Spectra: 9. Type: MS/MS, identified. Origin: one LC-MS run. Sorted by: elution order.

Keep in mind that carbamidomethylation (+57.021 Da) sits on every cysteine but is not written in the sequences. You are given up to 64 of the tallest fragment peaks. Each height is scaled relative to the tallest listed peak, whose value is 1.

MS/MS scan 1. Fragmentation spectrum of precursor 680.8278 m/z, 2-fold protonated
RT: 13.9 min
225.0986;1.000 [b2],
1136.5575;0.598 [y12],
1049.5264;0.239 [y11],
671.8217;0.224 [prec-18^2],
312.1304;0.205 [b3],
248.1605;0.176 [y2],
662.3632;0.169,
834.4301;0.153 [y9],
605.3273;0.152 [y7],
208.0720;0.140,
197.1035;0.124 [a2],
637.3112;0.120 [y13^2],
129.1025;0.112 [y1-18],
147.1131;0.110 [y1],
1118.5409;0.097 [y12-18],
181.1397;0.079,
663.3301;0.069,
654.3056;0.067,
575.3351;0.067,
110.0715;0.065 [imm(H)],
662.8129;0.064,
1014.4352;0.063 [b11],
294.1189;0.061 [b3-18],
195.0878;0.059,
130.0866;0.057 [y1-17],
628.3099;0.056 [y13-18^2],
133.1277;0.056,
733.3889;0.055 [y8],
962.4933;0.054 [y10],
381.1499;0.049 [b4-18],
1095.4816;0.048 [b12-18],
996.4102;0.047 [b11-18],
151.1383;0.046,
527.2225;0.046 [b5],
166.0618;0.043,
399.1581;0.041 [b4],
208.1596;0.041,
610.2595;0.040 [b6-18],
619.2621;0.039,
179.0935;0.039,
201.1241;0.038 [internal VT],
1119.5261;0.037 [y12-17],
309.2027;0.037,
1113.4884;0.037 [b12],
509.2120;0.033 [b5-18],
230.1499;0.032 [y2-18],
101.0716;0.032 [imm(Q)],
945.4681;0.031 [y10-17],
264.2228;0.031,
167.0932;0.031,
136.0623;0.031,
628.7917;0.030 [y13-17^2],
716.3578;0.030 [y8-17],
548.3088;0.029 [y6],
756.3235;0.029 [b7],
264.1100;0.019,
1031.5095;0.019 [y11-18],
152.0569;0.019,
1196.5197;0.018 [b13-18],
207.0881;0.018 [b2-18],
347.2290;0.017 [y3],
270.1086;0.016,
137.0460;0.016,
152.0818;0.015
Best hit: SHSSQTQGGGSVTK
P(correct): 0.99
PTMs: none; Matched intensity: 79%; Species: Homo sapiens

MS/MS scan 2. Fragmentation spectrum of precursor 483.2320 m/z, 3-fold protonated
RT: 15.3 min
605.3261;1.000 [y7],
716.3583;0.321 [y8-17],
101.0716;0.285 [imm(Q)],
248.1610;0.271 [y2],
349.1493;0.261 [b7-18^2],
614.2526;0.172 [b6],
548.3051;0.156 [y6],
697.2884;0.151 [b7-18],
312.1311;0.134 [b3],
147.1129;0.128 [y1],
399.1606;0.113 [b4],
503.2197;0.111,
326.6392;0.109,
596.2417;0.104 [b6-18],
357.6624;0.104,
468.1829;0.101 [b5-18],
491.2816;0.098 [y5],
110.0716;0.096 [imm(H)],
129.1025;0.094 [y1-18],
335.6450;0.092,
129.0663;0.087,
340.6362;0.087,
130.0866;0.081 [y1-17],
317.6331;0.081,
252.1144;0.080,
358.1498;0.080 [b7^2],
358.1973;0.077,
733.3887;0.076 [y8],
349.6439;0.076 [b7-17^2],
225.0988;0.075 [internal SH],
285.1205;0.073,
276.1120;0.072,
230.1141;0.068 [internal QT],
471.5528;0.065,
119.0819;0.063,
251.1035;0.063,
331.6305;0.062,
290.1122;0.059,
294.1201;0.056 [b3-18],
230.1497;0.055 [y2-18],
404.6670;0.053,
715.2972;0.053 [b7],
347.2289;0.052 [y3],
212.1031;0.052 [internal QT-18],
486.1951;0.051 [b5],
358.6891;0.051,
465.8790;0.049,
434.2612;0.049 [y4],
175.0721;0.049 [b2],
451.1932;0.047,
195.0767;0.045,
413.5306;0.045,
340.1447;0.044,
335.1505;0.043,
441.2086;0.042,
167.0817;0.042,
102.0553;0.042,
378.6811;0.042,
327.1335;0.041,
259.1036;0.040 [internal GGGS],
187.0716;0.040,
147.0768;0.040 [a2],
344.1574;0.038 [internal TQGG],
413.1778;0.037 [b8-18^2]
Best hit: SSHSSQTQGGGSVTK
P(correct): 0.99
PTMs: none; Matched intensity: 70%; Species: Homo sapiens

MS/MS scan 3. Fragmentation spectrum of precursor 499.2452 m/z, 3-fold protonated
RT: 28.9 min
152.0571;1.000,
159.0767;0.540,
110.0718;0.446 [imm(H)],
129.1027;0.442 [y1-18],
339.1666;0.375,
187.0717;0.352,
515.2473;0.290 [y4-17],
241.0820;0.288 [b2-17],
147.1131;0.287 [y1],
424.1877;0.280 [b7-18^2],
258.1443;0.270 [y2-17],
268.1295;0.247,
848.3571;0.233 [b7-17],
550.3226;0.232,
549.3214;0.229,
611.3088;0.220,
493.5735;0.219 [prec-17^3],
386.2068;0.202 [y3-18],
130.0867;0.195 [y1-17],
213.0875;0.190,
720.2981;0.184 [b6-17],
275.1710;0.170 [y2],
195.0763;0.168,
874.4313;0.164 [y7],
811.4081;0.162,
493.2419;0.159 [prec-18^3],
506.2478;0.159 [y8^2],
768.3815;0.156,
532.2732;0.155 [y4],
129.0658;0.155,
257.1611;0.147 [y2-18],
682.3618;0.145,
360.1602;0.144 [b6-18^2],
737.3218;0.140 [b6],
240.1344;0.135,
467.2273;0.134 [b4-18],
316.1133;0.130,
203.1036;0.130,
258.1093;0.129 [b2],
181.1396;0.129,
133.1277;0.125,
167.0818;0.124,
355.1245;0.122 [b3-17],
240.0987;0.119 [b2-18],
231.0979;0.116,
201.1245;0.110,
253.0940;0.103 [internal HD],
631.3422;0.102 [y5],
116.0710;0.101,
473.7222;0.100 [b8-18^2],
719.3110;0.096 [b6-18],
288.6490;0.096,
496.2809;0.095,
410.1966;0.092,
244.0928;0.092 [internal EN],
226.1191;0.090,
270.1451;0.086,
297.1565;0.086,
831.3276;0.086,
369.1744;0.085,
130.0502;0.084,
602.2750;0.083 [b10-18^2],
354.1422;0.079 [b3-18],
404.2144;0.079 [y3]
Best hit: QENLHDQVQEQK
P(correct): 0.99
PTMs: none; Matched intensity: 49%; Species: Homo sapiens

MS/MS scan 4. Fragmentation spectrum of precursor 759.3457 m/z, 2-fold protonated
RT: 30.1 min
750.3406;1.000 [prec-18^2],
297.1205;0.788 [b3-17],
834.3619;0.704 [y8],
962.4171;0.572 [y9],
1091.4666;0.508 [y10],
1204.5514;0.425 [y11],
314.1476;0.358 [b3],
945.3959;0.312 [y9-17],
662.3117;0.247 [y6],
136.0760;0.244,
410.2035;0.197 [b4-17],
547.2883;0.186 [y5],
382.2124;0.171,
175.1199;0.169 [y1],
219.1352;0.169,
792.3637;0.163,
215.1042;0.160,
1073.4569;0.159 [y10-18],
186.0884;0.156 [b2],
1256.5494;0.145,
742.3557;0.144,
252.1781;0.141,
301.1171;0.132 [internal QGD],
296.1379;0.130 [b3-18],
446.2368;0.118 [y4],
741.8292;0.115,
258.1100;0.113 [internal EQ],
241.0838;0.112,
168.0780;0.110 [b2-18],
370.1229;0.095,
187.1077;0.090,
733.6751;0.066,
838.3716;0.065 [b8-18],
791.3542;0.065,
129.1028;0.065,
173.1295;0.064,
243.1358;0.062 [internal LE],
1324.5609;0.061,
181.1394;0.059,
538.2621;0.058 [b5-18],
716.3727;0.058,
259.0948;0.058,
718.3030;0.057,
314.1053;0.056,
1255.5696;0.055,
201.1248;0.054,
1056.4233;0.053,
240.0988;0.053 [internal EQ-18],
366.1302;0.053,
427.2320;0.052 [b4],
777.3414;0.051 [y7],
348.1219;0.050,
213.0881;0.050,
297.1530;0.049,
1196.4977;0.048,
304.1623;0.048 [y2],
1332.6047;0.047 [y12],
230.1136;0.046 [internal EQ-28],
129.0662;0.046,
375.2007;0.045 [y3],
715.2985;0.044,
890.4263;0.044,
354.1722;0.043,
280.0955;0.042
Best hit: QGQLEQGDDTAAER
P(correct): 0.99
PTMs: none; Matched intensity: 70%; Species: Homo sapiens

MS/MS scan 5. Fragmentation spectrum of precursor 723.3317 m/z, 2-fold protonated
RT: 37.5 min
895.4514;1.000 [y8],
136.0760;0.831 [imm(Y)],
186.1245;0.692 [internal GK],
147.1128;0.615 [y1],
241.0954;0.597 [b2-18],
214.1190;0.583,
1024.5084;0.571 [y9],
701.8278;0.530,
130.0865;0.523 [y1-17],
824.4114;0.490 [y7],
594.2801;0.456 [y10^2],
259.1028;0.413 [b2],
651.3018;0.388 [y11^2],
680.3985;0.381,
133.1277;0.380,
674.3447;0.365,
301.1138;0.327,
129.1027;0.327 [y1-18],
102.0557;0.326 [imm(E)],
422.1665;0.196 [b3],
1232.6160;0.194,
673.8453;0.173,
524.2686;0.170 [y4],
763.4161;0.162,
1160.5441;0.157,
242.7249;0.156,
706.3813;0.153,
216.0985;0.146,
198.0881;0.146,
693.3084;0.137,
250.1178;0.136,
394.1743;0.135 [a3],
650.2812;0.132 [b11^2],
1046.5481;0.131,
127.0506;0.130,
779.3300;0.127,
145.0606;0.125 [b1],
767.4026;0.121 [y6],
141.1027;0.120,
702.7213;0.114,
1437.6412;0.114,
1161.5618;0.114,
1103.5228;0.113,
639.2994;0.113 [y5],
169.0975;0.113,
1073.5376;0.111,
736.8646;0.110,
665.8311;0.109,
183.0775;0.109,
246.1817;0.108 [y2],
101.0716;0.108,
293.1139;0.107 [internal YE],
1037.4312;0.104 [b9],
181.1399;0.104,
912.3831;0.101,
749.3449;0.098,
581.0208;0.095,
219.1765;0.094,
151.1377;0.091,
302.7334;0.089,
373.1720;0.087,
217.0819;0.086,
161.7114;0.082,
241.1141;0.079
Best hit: (+43.01)-TNYEAGKDDYVK
P(correct): 0.99
PTMs: carbamylation on the N-terminus; Matched intensity: 56%; Species: Homo sapiens

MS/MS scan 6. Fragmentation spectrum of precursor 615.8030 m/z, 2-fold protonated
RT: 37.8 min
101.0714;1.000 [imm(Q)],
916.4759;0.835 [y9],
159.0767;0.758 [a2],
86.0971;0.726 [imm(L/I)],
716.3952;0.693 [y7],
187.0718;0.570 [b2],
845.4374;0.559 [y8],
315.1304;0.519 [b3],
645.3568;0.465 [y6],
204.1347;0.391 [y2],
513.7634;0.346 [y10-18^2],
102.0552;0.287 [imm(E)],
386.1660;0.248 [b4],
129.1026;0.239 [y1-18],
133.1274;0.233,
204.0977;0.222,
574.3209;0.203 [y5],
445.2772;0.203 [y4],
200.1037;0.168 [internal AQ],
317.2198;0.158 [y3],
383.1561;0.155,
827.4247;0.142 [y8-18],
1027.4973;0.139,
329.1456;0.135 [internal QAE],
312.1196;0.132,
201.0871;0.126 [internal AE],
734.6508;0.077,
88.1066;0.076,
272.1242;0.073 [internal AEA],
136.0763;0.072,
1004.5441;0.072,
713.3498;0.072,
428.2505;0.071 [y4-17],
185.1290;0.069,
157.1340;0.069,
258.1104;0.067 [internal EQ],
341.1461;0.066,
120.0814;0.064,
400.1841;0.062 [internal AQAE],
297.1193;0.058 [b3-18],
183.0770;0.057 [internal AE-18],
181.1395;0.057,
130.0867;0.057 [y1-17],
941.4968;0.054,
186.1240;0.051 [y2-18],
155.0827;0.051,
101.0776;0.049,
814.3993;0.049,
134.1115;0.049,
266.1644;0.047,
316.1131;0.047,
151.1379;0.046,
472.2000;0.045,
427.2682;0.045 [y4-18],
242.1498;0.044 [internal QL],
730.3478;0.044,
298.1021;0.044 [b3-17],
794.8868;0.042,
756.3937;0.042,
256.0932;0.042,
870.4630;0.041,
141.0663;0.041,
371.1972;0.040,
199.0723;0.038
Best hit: DAQAEAAEQLGK
P(correct): 0.99
PTMs: none; Matched intensity: 80%; Species: Homo sapiens

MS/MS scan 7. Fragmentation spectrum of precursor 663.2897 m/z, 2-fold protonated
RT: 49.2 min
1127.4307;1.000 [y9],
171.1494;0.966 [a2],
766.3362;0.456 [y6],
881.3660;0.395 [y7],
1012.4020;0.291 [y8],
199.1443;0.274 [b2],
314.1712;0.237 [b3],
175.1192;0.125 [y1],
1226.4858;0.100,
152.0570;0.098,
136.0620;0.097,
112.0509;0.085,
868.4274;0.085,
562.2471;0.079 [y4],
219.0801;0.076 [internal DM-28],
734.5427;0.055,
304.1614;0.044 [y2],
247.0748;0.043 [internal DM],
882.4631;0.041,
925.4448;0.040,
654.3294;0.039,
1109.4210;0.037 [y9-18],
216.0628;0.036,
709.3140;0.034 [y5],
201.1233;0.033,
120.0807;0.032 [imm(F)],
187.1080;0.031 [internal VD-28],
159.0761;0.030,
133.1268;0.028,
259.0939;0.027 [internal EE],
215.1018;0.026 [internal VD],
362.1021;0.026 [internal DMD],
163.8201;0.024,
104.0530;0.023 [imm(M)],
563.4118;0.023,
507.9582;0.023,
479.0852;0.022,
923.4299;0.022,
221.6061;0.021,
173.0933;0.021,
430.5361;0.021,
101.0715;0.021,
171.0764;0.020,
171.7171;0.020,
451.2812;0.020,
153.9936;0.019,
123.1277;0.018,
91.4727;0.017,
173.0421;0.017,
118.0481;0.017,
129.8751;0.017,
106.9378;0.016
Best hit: VVDMDGFEEER
P(correct): 0.99
PTMs: none; Matched intensity: 79%; Species: Homo sapiens

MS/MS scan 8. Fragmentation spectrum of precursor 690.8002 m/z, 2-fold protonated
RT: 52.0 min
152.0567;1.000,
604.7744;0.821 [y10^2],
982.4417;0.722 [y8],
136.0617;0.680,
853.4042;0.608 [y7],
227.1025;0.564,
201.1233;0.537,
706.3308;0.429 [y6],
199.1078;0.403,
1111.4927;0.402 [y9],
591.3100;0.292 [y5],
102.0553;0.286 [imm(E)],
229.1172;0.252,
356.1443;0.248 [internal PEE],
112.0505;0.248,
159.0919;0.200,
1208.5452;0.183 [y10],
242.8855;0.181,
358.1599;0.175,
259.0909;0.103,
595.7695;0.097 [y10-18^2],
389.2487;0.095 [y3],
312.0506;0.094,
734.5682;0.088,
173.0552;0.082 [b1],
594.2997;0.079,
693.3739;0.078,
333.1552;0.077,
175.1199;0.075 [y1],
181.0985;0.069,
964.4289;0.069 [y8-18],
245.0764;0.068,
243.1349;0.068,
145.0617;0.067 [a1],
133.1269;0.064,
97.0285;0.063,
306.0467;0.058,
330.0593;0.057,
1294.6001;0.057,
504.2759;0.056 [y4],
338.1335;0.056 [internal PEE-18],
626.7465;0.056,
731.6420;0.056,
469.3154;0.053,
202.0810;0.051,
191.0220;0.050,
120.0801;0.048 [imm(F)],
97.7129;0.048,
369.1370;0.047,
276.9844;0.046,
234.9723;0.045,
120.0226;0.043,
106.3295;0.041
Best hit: (+43.01)-EPEEFDSDTLR
P(correct): 0.99
PTMs: carbamylation on the N-terminus; Matched intensity: 44%; Species: Homo sapiens

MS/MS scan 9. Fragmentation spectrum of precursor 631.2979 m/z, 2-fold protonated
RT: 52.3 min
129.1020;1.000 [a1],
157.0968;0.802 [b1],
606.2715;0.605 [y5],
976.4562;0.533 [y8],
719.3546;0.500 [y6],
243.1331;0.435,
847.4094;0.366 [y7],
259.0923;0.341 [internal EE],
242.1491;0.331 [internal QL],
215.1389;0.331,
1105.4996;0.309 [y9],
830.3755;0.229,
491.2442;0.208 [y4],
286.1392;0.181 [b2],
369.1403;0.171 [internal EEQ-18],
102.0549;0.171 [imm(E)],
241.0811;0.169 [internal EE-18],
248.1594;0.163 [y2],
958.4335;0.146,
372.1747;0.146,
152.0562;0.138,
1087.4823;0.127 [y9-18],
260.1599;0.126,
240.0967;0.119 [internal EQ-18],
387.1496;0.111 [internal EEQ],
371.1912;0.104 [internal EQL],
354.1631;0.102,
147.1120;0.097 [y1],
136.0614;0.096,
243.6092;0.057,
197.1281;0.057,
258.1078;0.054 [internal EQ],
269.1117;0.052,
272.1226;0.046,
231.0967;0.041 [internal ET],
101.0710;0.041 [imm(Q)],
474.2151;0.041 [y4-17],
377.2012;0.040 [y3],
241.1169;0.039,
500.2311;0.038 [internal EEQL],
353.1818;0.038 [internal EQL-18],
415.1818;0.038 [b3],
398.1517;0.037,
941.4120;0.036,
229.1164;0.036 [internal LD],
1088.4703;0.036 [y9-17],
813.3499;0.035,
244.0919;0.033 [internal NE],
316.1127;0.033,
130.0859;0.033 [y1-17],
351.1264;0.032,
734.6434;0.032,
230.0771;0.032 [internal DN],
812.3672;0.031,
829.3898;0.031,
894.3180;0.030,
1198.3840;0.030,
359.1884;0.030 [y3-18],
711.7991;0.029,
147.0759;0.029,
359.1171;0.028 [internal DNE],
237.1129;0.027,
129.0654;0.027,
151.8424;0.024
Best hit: (+43.01)-LEEQLDNETK
P(correct): 0.99
PTMs: carbamylation on the N-terminus; Matched intensity: 74%; Species: Homo sapiens

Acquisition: Taxon: Homo sapiens. The fragmentation method was HCD.